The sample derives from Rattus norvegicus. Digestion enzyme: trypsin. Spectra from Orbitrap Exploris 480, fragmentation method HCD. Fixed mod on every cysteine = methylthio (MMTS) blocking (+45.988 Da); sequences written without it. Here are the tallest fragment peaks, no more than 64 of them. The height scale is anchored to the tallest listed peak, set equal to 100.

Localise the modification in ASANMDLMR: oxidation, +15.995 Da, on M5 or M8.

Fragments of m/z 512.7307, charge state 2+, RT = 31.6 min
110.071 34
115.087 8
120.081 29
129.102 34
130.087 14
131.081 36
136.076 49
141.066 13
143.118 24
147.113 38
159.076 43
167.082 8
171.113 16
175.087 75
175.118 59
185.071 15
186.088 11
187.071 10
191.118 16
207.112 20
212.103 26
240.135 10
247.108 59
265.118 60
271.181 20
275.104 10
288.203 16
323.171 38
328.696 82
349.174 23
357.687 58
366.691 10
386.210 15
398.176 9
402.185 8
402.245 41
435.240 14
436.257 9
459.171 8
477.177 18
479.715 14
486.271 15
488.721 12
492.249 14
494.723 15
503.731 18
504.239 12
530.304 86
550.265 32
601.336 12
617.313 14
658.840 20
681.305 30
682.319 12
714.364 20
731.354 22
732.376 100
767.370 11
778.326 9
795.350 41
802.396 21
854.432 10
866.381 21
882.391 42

M8 fits y3 at 435.240 and y4 at 550.265; the alternative, M5, fails to. So it is M8: ASANMDLM(+15.99)R.

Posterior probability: 0.99
Annotation:
| m/z | ion |
|---|---|
| 175.12 | y1 |
| 159.08 | b2 |
| 795.35 | y6 |
| 131.08 | a2 |
| 550.27 | y4 |
| 681.31 | y5 |
| 212.10 | b3-H2O |
| 731.35 | y6-CH4SO |
| 866.38 | y7 |
| 503.73 | parent-H2O^2+ |
| 435.24 | y3 |
| 141.07 | b2-H2O |
| 398.18 | y6^2+ |
| 778.33 | y6-NH3 |